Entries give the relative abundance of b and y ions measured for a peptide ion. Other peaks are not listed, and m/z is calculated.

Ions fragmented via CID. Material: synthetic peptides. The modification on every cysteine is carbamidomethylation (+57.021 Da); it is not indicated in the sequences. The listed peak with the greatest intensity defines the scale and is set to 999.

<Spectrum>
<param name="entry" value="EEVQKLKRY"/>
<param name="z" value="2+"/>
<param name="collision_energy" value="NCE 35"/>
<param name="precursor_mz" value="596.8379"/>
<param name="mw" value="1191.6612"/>
<peakList>
<peak peak_mz="182.081" abundance="2" ion="y1"/>
<peak peak_mz="259.092" abundance="111" ion="b2"/>
<peak peak_mz="290.184" abundance="2" ion="y4^2"/>
<peak peak_mz="338.182" abundance="250" ion="y2"/>
<peak peak_mz="354.232" abundance="31" ion="y5^2"/>
<peak peak_mz="358.161" abundance="38" ion="b3"/>
<peak peak_mz="364.203" abundance="2" ion="b6^2"/>
<peak peak_mz="418.261" abundance="62" ion="y6^2"/>
<peak peak_mz="466.277" abundance="317" ion="y3"/>
<peak peak_mz="467.795" abundance="999" ion="y7^2"/>
<peak peak_mz="486.219" abundance="31" ion="b4"/>
<peak peak_mz="506.301" abundance="833" ion="b8^2"/>
<peak peak_mz="532.317" abundance="355" ion="y8^2"/>
<peak peak_mz="579.361" abundance="956" ion="y4"/>
<peak peak_mz="614.314" abundance="27" ion="b5"/>
<peak peak_mz="707.456" abundance="476" ion="y5"/>
<peak peak_mz="727.398" abundance="114" ion="b6"/>
<peak peak_mz="835.515" abundance="287" ion="y6"/>
<peak peak_mz="855.493" abundance="46" ion="b7"/>
<peak peak_mz="934.583" abundance="88" ion="y7"/>
<peak peak_mz="1011.595" abundance="6" ion="b8"/>
<peak peak_mz="1063.626" abundance="1" ion="y8"/>
</peakList>
</Spectrum>

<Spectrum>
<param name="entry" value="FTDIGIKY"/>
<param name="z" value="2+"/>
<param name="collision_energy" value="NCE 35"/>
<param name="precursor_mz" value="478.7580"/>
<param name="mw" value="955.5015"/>
<peakList>
<peak peak_mz="182.081" abundance="238" ion="y1"/>
<peak peak_mz="249.123" abundance="311" ion="b2"/>
<peak peak_mz="297.186" abundance="1" ion="y5^2"/>
<peak peak_mz="310.176" abundance="638" ion="y2"/>
<peak peak_mz="354.700" abundance="2" ion="y6^2"/>
<peak peak_mz="364.150" abundance="245" ion="b3"/>
<peak peak_mz="388.221" abundance="16" ion="b7^2"/>
<peak peak_mz="405.224" abundance="9" ion="y7^2"/>
<peak peak_mz="423.260" abundance="69" ion="y3"/>
<peak peak_mz="480.282" abundance="1" ion="y4"/>
<peak peak_mz="534.256" abundance="96" ion="b5"/>
<peak peak_mz="593.366" abundance="210" ion="y5"/>
<peak peak_mz="647.340" abundance="514" ion="b6"/>
<peak peak_mz="708.393" abundance="999" ion="y6"/>
<peak peak_mz="775.435" abundance="241" ion="b7"/>
<peak peak_mz="809.440" abundance="145" ion="y7"/>
</peakList>
</Spectrum>

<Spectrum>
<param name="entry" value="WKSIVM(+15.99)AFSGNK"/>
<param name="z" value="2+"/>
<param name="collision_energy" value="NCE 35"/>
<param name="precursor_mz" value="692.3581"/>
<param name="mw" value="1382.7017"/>
<peakList>
<peak peak_mz="261.156" abundance="19" ion="y2"/>
<peak peak_mz="312.161" abundance="17" ion="y6^2"/>
<peak peak_mz="315.182" abundance="169" ion="b2"/>
<peak peak_mz="318.177" abundance="45" ion="y3"/>
<peak peak_mz="381.204" abundance="15" ion="b6^2"/>
<peak peak_mz="385.679" abundance="39" ion="y7^2"/>
<peak peak_mz="402.214" abundance="83" ion="b3"/>
<peak peak_mz="405.209" abundance="100" ion="y4"/>
<peak peak_mz="435.213" abundance="18" ion="y8^2"/>
<peak peak_mz="490.257" abundance="15" ion="b8^2"/>
<peak peak_mz="515.298" abundance="95" ion="b4"/>
<peak peak_mz="535.271" abundance="41" ion="y10^2"/>
<peak peak_mz="552.278" abundance="79" ion="y5"/>
<peak peak_mz="562.284" abundance="60" ion="b10^2"/>
<peak peak_mz="599.318" abundance="226" ion="y11^2"/>
<peak peak_mz="614.366" abundance="127" ion="b5"/>
<peak peak_mz="619.305" abundance="83" ion="b11^2"/>
<peak peak_mz="623.315" abundance="116" ion="y6"/>
<peak peak_mz="761.401" abundance="47" ion="b6"/>
<peak peak_mz="770.350" abundance="165" ion="y7"/>
<peak peak_mz="832.439" abundance="56" ion="b7"/>
<peak peak_mz="869.419" abundance="268" ion="y8"/>
<peak peak_mz="979.507" abundance="70" ion="b8"/>
<peak peak_mz="982.503" abundance="192" ion="y9"/>
<peak peak_mz="1066.539" abundance="25" ion="b9"/>
<peak peak_mz="1069.535" abundance="999" ion="y10"/>
<peak peak_mz="1123.560" abundance="31" ion="b10"/>
<peak peak_mz="1197.630" abundance="13" ion="y11"/>
<peak peak_mz="1237.603" abundance="81" ion="b11"/>
</peakList>
</Spectrum>

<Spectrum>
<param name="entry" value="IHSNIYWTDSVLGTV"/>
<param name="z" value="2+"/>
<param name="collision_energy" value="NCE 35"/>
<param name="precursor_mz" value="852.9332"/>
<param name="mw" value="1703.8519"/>
<peakList>
<peak peak_mz="251.150" abundance="18" ion="b2"/>
<peak peak_mz="276.155" abundance="24" ion="y3"/>
<peak peak_mz="389.239" abundance="100" ion="y4"/>
<peak peak_mz="452.225" abundance="75" ion="b4"/>
<peak peak_mz="488.308" abundance="30" ion="y5"/>
<peak peak_mz="508.253" abundance="7" ion="b8^2"/>
<peak peak_mz="565.309" abundance="239" ion="b5"/>
<peak peak_mz="575.340" abundance="42" ion="y6"/>
<peak peak_mz="609.283" abundance="34" ion="b10^2"/>
<peak peak_mz="658.817" abundance="91" ion="b11^2"/>
<peak peak_mz="690.367" abundance="44" ion="y7"/>
<peak peak_mz="715.359" abundance="306" ion="b12^2"/>
<peak peak_mz="728.373" abundance="416" ion="b6"/>
<peak peak_mz="743.870" abundance="150" ion="b13^2"/>
<peak peak_mz="791.415" abundance="313" ion="y8"/>
<peak peak_mz="794.394" abundance="999" ion="b14^2"/>
<peak peak_mz="796.391" abundance="18" ion="y14^2"/>
<peak peak_mz="914.452" abundance="500" ion="b7"/>
<peak peak_mz="977.494" abundance="307" ion="y9"/>
<peak peak_mz="1015.500" abundance="116" ion="b8"/>
<peak peak_mz="1130.526" abundance="136" ion="b9"/>
<peak peak_mz="1140.557" abundance="236" ion="y10"/>
<peak peak_mz="1217.559" abundance="71" ion="b10"/>
<peak peak_mz="1253.641" abundance="9" ion="y11"/>
<peak peak_mz="1316.627" abundance="446" ion="b11"/>
<peak peak_mz="1429.711" abundance="436" ion="b12"/>
<peak peak_mz="1454.716" abundance="8" ion="y13"/>
<peak peak_mz="1486.733" abundance="110" ion="b13"/>
<peak peak_mz="1587.780" abundance="2" ion="b14"/>
</peakList>
</Spectrum>

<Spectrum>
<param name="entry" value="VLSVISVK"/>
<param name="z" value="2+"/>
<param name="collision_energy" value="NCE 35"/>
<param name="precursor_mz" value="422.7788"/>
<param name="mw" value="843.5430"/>
<peakList>
<peak peak_mz="147.113" abundance="9" ion="y1"/>
<peak peak_mz="213.160" abundance="280" ion="b2"/>
<peak peak_mz="223.652" abundance="1" ion="y4^2"/>
<peak peak_mz="246.181" abundance="6" ion="y2"/>
<peak peak_mz="273.186" abundance="1" ion="y5^2"/>
<peak peak_mz="300.192" abundance="28" ion="b3"/>
<peak peak_mz="316.703" abundance="6" ion="y6^2"/>
<peak peak_mz="333.213" abundance="28" ion="y3"/>
<peak peak_mz="373.245" abundance="16" ion="y7^2"/>
<peak peak_mz="399.260" abundance="13" ion="b4"/>
<peak peak_mz="446.297" abundance="40" ion="y4"/>
<peak peak_mz="512.344" abundance="15" ion="b5"/>
<peak peak_mz="545.366" abundance="31" ion="y5"/>
<peak peak_mz="599.376" abundance="19" ion="b6"/>
<peak peak_mz="632.398" abundance="999" ion="y6"/>
<peak peak_mz="698.445" abundance="4" ion="b7"/>
<peak peak_mz="745.482" abundance="46" ion="y7"/>
</peakList>
</Spectrum>

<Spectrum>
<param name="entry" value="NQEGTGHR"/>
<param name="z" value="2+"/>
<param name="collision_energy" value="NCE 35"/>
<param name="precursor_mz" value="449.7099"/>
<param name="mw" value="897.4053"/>
<peakList>
<peak peak_mz="175.119" abundance="74" ion="y1"/>
<peak peak_mz="235.627" abundance="6" ion="y4^2"/>
<peak peak_mz="243.109" abundance="429" ion="b2"/>
<peak peak_mz="264.138" abundance="4" ion="y5^2"/>
<peak peak_mz="312.178" abundance="46" ion="y2"/>
<peak peak_mz="328.659" abundance="6" ion="y6^2"/>
<peak peak_mz="362.654" abundance="3" ion="b7^2"/>
<peak peak_mz="369.199" abundance="143" ion="y3"/>
<peak peak_mz="372.151" abundance="238" ion="b3"/>
<peak peak_mz="392.688" abundance="94" ion="y7^2"/>
<peak peak_mz="429.173" abundance="29" ion="b4"/>
<peak peak_mz="470.247" abundance="81" ion="y4"/>
<peak peak_mz="527.268" abundance="585" ion="y5"/>
<peak peak_mz="530.221" abundance="22" ion="b5"/>
<peak peak_mz="587.242" abundance="7" ion="b6"/>
<peak peak_mz="656.311" abundance="999" ion="y6"/>
<peak peak_mz="724.301" abundance="75" ion="b7"/>
<peak peak_mz="784.370" abundance="6" ion="y7"/>
</peakList>
</Spectrum>

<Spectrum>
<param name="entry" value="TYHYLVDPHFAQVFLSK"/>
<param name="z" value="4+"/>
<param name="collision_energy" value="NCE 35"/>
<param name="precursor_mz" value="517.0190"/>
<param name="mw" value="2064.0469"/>
<peakList>
<peak peak_mz="147.113" abundance="1" ion="y1"/>
<peak peak_mz="174.118" abundance="2" ion="y3^2"/>
<peak peak_mz="201.592" abundance="1" ion="b3^2"/>
<peak peak_mz="234.145" abundance="22" ion="y2"/>
<peak peak_mz="247.652" abundance="34" ion="y4^2"/>
<peak peak_mz="265.118" abundance="4" ion="b2"/>
<peak peak_mz="283.124" abundance="2" ion="b4^2"/>
<peak peak_mz="297.186" abundance="14" ion="y5^2"/>
<peak peak_mz="339.666" abundance="17" ion="b5^2"/>
<peak peak_mz="347.229" abundance="96" ion="y3"/>
<peak peak_mz="359.534" abundance="1" ion="y9^3"/>
<peak peak_mz="361.216" abundance="2" ion="y6^2"/>
<peak peak_mz="376.182" abundance="13" ion="b9^3"/>
<peak peak_mz="389.200" abundance="38" ion="b6^2"/>
<peak peak_mz="391.885" abundance="24" ion="y10^3"/>
<peak peak_mz="396.734" abundance="3" ion="y7^2"/>
<peak peak_mz="402.177" abundance="19" ion="b3"/>
<peak peak_mz="425.205" abundance="23" ion="b10^3"/>
<peak peak_mz="446.714" abundance="811" ion="b7^2"/>
<peak peak_mz="448.884" abundance="17" ion="b11^3"/>
<peak peak_mz="463.250" abundance="14" ion="y12^3"/>
<peak peak_mz="470.269" abundance="16" ion="y8^2"/>
<peak peak_mz="494.297" abundance="172" ion="y4"/>
<peak peak_mz="495.240" abundance="62" ion="b8^2"/>
<peak peak_mz="524.593" abundance="4" ion="b13^3"/>
<peak peak_mz="538.798" abundance="40" ion="y9^2"/>
<peak peak_mz="555.300" abundance="4" ion="y14^3"/>
<peak peak_mz="563.769" abundance="22" ion="b9^2"/>
<peak peak_mz="565.241" abundance="12" ion="b4"/>
<peak peak_mz="573.616" abundance="12" ion="b14^3"/>
<peak peak_mz="587.324" abundance="999" ion="y10^2"/>
<peak peak_mz="593.366" abundance="59" ion="y5"/>
<peak peak_mz="611.310" abundance="3" ion="b15^3"/>
<peak peak_mz="637.304" abundance="10" ion="b10^2"/>
<peak peak_mz="644.838" abundance="112" ion="y11^2"/>
<peak peak_mz="672.822" abundance="38" ion="b11^2"/>
<peak peak_mz="678.325" abundance="90" ion="b5"/>
<peak peak_mz="694.372" abundance="92" ion="y12^2"/>
<peak peak_mz="721.424" abundance="9" ion="y6"/>
<peak peak_mz="736.852" abundance="307" ion="b12^2"/>
<peak peak_mz="750.914" abundance="4" ion="y13^2"/>
<peak peak_mz="777.393" abundance="32" ion="b6"/>
<peak peak_mz="786.386" abundance="207" ion="b13^2"/>
<peak peak_mz="792.461" abundance="25" ion="y7"/>
<peak peak_mz="832.446" abundance="3" ion="y14^2"/>
<peak peak_mz="859.920" abundance="18" ion="b14^2"/>
<peak peak_mz="892.420" abundance="50" ion="b7"/>
<peak peak_mz="900.975" abundance="1" ion="y15^2"/>
<peak peak_mz="939.530" abundance="29" ion="y8"/>
<peak peak_mz="989.473" abundance="1" ion="b8"/>
<peak peak_mz="1076.589" abundance="1" ion="y9"/>
<peak peak_mz="1126.532" abundance="1" ion="b9"/>
<peak peak_mz="1344.637" abundance="1" ion="b11"/>
</peakList>
</Spectrum>

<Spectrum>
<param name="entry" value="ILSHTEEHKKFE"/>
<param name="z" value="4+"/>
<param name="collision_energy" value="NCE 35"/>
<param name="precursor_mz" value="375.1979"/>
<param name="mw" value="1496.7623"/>
<peakList>
<peak peak_mz="148.060" abundance="3" ion="y1"/>
<peak peak_mz="184.444" abundance="1" ion="y4^3"/>
<peak peak_mz="212.116" abundance="3" ion="y3^2"/>
<peak peak_mz="226.137" abundance="9" ion="b4^2"/>
<peak peak_mz="227.175" abundance="32" ion="b2"/>
<peak peak_mz="230.131" abundance="1" ion="y5^3"/>
<peak peak_mz="273.145" abundance="1" ion="y6^3"/>
<peak peak_mz="276.163" abundance="6" ion="y4^2"/>
<peak peak_mz="276.661" abundance="3" ion="b5^2"/>
<peak peak_mz="295.129" abundance="3" ion="y2"/>
<peak peak_mz="314.207" abundance="1" ion="b3"/>
<peak peak_mz="316.159" abundance="1" ion="y7^3"/>
<peak peak_mz="316.491" abundance="2" ion="b8^3"/>
<peak peak_mz="341.182" abundance="2" ion="b6^2"/>
<peak peak_mz="344.692" abundance="103" ion="y5^2"/>
<peak peak_mz="359.189" abundance="5" ion="b9^3"/>
<peak peak_mz="395.528" abundance="59" ion="y9^3"/>
<peak peak_mz="405.703" abundance="12" ion="b7^2"/>
<peak peak_mz="409.214" abundance="19" ion="y6^2"/>
<peak peak_mz="424.539" abundance="569" ion="y10^3"/>
<peak peak_mz="450.910" abundance="47" ion="b11^3"/>
<peak peak_mz="462.233" abundance="999" ion="y11^3"/>
<peak peak_mz="473.735" abundance="9" ion="y7^2"/>
<peak peak_mz="474.233" abundance="9" ion="b8^2"/>
<peak peak_mz="524.259" abundance="56" ion="y8^2"/>
<peak peak_mz="538.280" abundance="1" ion="b9^2"/>
<peak peak_mz="551.319" abundance="6" ion="y4"/>
<peak peak_mz="552.314" abundance="2" ion="b5"/>
<peak peak_mz="592.788" abundance="30" ion="y9^2"/>
<peak peak_mz="602.328" abundance="1" ion="b10^2"/>
<peak peak_mz="636.304" abundance="14" ion="y10^2"/>
<peak peak_mz="681.357" abundance="1" ion="b6"/>
<peak peak_mz="688.378" abundance="1" ion="y5"/>
<peak peak_mz="810.399" abundance="1" ion="b7"/>
<peak peak_mz="817.420" abundance="1" ion="y6"/>
<peak peak_mz="946.463" abundance="1" ion="y7"/>
<peak peak_mz="947.458" abundance="1" ion="b8"/>
<peak peak_mz="1047.510" abundance="1" ion="y8"/>
</peakList>
</Spectrum>

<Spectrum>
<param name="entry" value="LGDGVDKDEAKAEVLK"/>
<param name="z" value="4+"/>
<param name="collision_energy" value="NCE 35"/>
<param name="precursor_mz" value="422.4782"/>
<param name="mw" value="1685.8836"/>
<peakList>
<peak peak_mz="147.113" abundance="37" ion="y1"/>
<peak peak_mz="171.113" abundance="90" ion="b2"/>
<peak peak_mz="180.136" abundance="3" ion="y3^2"/>
<peak peak_mz="253.497" abundance="4" ion="y7^3"/>
<peak peak_mz="260.197" abundance="16" ion="y2"/>
<peak peak_mz="280.176" abundance="22" ion="y5^2"/>
<peak peak_mz="286.140" abundance="22" ion="b3"/>
<peak peak_mz="296.511" abundance="5" ion="y8^3"/>
<peak peak_mz="334.854" abundance="42" ion="y9^3"/>
<peak peak_mz="343.161" abundance="17" ion="b4"/>
<peak peak_mz="343.179" abundance="17" ion="b7^2"/>
<peak peak_mz="344.224" abundance="40" ion="y6^2"/>
<peak peak_mz="359.265" abundance="59" ion="y3"/>
<peak peak_mz="377.552" abundance="76" ion="y10^3"/>
<peak peak_mz="379.742" abundance="820" ion="y7^2"/>
<peak peak_mz="400.535" abundance="107" ion="b12^3"/>
<peak peak_mz="400.693" abundance="107" ion="b8^2"/>
<peak peak_mz="415.894" abundance="55" ion="y11^3"/>
<peak peak_mz="442.230" abundance="34" ion="b5"/>
<peak peak_mz="443.549" abundance="16" ion="b13^3"/>
<peak peak_mz="444.263" abundance="190" ion="y8^2"/>
<peak peak_mz="448.917" abundance="25" ion="y12^3"/>
<peak peak_mz="465.214" abundance="95" ion="b9^2"/>
<peak peak_mz="467.924" abundance="499" ion="y13^3"/>
<peak peak_mz="476.572" abundance="5" ion="b14^3"/>
<peak peak_mz="488.308" abundance="39" ion="y4"/>
<peak peak_mz="500.733" abundance="119" ion="b10^2"/>
<peak peak_mz="501.777" abundance="81" ion="y9^2"/>
<peak peak_mz="506.267" abundance="999" ion="y14^3"/>
<peak peak_mz="514.267" abundance="11" ion="b15^3"/>
<peak peak_mz="557.257" abundance="28" ion="b6"/>
<peak peak_mz="559.345" abundance="121" ion="y5"/>
<peak peak_mz="564.780" abundance="23" ion="b11^2"/>
<peak peak_mz="565.824" abundance="87" ion="y10^2"/>
<peak peak_mz="600.299" abundance="11" ion="b12^2"/>
<peak peak_mz="623.338" abundance="98" ion="y11^2"/>
<peak peak_mz="664.820" abundance="11" ion="b13^2"/>
<peak peak_mz="672.872" abundance="24" ion="y12^2"/>
<peak peak_mz="685.352" abundance="20" ion="b7"/>
<peak peak_mz="687.440" abundance="80" ion="y6"/>
<peak peak_mz="701.383" abundance="69" ion="y13^2"/>
<peak peak_mz="714.354" abundance="166" ion="b14^2"/>
<peak peak_mz="758.477" abundance="6" ion="y7"/>
<peak peak_mz="758.896" abundance="6" ion="y14^2"/>
<peak peak_mz="770.896" abundance="1" ion="b15^2"/>
<peak peak_mz="787.407" abundance="1" ion="y15^2"/>
<peak peak_mz="800.378" abundance="9" ion="b8"/>
<peak peak_mz="887.520" abundance="23" ion="y8"/>
<peak peak_mz="929.421" abundance="5" ion="b9"/>
<peak peak_mz="1000.458" abundance="7" ion="b10"/>
<peak peak_mz="1002.547" abundance="2" ion="y9"/>
<peak peak_mz="1128.553" abundance="2" ion="b11"/>
</peakList>
</Spectrum>

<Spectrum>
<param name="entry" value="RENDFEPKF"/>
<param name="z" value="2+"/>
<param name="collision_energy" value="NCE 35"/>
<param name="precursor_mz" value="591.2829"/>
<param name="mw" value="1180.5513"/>
<peakList>
<peak peak_mz="166.086" abundance="1" ion="y1"/>
<peak peak_mz="258.114" abundance="1" ion="b4^2"/>
<peak peak_mz="286.151" abundance="4" ion="b2"/>
<peak peak_mz="294.181" abundance="30" ion="y2"/>
<peak peak_mz="331.648" abundance="1" ion="b5^2"/>
<peak peak_mz="334.176" abundance="1" ion="y5^2"/>
<peak peak_mz="391.234" abundance="331" ion="y3"/>
<peak peak_mz="396.170" abundance="4" ion="b6^2"/>
<peak peak_mz="400.194" abundance="5" ion="b3"/>
<peak peak_mz="444.696" abundance="14" ion="b7^2"/>
<peak peak_mz="448.711" abundance="1" ion="y7^2"/>
<peak peak_mz="508.743" abundance="9" ion="b8^2"/>
<peak peak_mz="513.232" abundance="1" ion="y8^2"/>
<peak peak_mz="515.221" abundance="256" ion="b4"/>
<peak peak_mz="520.277" abundance="6" ion="y4"/>
<peak peak_mz="662.289" abundance="75" ion="b5"/>
<peak peak_mz="667.345" abundance="127" ion="y5"/>
<peak peak_mz="782.372" abundance="2" ion="y6"/>
<peak peak_mz="791.332" abundance="999" ion="b6"/>
<peak peak_mz="888.385" abundance="24" ion="b7"/>
<peak peak_mz="896.415" abundance="3" ion="y7"/>
<peak peak_mz="1016.480" abundance="28" ion="b8"/>
<peak peak_mz="1025.457" abundance="2" ion="y8"/>
</peakList>
</Spectrum>